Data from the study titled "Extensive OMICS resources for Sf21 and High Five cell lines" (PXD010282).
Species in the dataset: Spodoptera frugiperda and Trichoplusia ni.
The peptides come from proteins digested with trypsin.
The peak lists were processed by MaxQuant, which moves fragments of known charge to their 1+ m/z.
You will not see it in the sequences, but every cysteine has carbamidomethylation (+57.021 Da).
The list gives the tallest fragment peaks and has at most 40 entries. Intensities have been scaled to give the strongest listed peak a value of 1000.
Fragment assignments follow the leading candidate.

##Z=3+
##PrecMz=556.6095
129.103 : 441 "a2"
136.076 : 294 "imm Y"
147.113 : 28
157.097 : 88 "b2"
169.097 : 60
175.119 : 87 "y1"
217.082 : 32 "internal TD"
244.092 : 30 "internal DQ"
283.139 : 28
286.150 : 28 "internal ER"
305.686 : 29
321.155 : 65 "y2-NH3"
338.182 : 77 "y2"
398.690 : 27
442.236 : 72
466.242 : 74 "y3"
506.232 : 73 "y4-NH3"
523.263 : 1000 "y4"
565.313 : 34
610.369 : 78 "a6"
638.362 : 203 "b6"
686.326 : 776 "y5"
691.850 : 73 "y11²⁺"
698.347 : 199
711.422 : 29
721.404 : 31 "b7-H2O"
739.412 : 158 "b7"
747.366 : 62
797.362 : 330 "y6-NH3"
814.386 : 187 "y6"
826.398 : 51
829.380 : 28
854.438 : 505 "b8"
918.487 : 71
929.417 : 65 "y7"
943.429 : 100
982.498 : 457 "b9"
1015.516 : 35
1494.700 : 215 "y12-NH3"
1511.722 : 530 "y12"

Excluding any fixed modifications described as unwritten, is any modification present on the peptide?
No modifications to list.

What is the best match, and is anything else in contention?
GVERPVTDQYGQYR
Assignment confidence: 0.99